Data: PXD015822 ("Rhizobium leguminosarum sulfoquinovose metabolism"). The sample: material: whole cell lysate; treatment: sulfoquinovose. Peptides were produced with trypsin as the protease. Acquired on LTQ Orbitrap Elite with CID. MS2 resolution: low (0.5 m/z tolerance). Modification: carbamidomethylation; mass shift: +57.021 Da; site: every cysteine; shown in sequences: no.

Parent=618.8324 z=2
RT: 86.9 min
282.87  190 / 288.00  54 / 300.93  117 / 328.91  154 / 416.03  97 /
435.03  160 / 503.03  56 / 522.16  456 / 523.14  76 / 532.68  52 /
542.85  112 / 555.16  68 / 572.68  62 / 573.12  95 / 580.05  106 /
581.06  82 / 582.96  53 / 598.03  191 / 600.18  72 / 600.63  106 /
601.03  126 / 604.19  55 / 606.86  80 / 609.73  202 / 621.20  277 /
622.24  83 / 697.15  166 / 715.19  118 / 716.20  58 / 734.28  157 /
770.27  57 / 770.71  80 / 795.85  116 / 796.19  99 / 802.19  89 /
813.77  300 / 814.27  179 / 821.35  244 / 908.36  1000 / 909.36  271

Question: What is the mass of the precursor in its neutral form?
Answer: Multiplying (m/z − 1.00728) by 2 gives a neutral mass of 1235.650 Da.

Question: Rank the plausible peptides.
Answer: GDGVSSIVSFLR
Confidence: 0.99

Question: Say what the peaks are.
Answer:
  288.00 y2
  300.93 a4
  328.91 b4
  416.03 b5
  435.03 y3
  503.03 b6
  522.16 y4
  523.14 y4 isotope
  532.68 y10²⁺
  598.03 b7-H2O
  604.19 y5-NH3
  609.73 p-H2O²⁺
  621.20 y5
  622.24 y5 isotope
  697.15 b8-H2O
  715.19 b8
  734.28 y6
  802.19 b9
  821.35 y7
  908.36 y8
  909.36 y8 isotope